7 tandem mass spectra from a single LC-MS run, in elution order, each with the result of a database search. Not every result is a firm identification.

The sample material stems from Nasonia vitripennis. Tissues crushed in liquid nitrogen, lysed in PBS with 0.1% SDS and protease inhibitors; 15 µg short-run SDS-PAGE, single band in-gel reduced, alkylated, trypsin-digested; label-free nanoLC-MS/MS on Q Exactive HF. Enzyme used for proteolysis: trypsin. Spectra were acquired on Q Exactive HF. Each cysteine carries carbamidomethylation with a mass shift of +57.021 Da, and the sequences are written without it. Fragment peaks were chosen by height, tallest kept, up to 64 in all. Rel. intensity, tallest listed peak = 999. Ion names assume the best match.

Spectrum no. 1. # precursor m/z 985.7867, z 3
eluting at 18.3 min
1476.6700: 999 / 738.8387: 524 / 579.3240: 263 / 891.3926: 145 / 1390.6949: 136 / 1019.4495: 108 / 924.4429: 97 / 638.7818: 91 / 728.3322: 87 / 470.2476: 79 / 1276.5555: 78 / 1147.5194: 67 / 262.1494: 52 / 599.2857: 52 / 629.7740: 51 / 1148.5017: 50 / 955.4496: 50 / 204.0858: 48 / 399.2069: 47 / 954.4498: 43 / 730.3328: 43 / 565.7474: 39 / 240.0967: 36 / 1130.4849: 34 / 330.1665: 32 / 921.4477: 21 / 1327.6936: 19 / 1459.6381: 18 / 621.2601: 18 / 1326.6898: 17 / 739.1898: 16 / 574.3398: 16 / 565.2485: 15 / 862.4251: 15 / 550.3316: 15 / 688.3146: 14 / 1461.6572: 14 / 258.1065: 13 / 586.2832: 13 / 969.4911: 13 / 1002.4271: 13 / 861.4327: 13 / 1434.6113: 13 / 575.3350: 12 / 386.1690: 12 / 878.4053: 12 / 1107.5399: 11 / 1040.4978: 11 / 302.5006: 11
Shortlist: no confident match

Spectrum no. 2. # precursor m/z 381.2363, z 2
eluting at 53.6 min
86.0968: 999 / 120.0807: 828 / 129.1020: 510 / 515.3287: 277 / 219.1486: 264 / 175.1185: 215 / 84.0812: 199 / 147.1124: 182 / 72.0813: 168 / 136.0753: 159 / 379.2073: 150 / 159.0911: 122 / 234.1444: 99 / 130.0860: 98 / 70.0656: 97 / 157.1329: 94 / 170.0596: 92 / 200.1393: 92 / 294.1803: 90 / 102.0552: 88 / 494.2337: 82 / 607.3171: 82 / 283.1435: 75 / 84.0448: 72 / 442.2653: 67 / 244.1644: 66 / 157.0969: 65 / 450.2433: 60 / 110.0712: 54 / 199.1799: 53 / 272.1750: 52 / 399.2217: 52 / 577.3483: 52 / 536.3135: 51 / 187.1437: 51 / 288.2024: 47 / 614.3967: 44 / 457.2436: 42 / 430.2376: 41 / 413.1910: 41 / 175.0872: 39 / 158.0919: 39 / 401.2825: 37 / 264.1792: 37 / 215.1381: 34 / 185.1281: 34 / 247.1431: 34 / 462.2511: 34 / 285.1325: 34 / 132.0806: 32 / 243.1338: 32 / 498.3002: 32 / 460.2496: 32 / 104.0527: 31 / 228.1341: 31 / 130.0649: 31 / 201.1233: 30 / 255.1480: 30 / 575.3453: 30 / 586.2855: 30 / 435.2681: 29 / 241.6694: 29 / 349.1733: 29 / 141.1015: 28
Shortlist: not identified

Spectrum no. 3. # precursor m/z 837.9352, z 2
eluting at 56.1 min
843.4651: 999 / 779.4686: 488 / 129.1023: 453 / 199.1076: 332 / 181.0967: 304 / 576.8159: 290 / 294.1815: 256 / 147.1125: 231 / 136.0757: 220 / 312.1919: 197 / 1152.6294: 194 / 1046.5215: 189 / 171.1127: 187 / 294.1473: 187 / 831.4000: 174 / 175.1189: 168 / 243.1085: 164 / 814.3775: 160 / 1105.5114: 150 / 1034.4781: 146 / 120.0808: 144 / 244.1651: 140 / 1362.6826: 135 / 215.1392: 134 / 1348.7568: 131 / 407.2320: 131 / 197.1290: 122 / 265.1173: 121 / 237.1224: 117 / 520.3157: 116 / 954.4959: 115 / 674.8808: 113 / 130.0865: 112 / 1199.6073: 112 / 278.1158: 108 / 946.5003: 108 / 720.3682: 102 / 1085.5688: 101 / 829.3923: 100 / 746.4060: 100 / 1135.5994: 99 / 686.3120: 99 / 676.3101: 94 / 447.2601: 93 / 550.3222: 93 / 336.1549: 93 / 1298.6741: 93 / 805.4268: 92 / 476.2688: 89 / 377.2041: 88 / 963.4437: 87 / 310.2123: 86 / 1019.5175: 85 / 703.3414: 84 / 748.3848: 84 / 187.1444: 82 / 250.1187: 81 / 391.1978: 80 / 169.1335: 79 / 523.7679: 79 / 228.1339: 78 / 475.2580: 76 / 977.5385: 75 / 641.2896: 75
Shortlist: no confident match

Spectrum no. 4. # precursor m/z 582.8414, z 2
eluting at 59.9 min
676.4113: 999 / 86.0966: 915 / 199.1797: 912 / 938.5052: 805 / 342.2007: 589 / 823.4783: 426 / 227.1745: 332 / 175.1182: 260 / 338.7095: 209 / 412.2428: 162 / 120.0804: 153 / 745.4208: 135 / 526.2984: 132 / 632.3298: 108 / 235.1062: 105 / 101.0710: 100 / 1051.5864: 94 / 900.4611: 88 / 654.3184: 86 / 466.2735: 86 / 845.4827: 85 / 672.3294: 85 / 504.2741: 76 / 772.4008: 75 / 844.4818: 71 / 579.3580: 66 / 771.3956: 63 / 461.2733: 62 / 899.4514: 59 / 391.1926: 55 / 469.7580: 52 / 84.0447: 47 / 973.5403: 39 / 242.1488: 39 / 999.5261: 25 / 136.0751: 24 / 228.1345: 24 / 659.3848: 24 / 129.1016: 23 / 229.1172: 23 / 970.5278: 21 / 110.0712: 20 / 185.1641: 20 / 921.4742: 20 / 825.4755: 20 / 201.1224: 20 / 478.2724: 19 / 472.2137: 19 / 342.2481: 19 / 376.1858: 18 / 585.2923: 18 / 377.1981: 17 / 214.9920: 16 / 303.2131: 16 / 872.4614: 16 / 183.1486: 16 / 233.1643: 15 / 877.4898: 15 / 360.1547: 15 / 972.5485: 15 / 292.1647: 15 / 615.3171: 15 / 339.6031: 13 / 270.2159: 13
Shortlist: no confident match
Part of the spectrum fits: ERADLSVQVIQLSER [z=3] - 175.1182 (y1) | 391.1926 (y3) | 472.2137 (b4) | 504.2741 (y4) | 672.3294 (b6) | 745.4208 (y6) | 771.3956 (b7) | 972.5485 (y8)

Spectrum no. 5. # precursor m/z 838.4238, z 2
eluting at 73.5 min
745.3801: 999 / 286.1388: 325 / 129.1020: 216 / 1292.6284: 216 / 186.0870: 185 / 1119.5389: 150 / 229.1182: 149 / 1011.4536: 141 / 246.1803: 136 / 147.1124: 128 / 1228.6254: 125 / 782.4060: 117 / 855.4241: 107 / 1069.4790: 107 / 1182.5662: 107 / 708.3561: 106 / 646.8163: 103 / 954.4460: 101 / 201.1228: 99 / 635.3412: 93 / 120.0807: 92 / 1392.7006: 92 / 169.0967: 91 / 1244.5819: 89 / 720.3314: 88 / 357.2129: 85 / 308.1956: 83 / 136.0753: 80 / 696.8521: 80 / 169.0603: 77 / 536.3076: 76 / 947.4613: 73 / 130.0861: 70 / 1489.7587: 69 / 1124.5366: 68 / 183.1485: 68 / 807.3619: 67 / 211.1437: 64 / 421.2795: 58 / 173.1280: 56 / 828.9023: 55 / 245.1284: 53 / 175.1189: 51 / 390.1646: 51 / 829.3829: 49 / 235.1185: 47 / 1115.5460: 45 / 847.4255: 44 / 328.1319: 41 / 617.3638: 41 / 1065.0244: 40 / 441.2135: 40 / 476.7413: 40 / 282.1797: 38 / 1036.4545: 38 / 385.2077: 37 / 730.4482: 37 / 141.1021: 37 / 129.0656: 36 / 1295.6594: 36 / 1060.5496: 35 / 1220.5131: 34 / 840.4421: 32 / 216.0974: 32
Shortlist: unidentified
Part of the spectrum fits: DLGVPAIGFSPM[Oxidation]NNTK [z=2] - 147.1124 (y1) | 229.1182 (b2) | 286.1388 (b3) | 385.2077 (b4) | 720.3314 (y6) | 807.3619 (y7) | 1011.4536 (y9) | 1124.5366 (y10) | 1292.6284 (y12)

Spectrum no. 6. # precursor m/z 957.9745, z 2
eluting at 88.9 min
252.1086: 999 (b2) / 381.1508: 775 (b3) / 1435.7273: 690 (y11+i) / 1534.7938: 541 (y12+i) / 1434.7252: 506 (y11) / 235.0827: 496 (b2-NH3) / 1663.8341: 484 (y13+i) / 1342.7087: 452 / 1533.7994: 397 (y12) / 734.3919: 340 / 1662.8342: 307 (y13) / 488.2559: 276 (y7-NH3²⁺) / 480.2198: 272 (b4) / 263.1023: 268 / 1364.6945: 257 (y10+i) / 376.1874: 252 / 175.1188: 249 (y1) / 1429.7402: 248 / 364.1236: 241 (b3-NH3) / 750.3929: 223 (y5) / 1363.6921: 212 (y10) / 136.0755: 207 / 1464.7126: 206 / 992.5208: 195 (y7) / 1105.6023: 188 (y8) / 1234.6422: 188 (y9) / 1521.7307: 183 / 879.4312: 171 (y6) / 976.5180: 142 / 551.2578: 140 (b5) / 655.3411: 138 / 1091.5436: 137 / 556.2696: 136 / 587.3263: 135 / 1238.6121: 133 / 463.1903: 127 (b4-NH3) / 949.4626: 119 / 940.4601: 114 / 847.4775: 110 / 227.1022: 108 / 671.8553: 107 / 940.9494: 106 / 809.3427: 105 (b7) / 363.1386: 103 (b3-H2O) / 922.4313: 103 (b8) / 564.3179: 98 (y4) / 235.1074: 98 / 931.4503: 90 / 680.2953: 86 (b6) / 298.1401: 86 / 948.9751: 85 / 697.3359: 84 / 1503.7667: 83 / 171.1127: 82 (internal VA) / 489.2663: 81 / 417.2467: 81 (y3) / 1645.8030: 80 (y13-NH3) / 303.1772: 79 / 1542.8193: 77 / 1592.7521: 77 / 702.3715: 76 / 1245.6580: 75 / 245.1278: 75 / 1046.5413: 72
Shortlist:
- NHEVAEELLEWFLER at M+1, probability 0.90
Elemental formula: C87H128N22O27 | Calculated mass: 1912.9319 Da | Intensity explained: 64%

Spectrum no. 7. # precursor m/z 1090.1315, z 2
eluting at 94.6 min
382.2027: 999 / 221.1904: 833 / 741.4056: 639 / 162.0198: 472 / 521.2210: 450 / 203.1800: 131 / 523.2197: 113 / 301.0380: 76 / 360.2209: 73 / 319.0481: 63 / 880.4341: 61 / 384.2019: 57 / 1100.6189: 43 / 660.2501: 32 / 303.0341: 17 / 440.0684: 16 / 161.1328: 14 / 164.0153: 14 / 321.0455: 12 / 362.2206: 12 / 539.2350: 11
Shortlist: unknown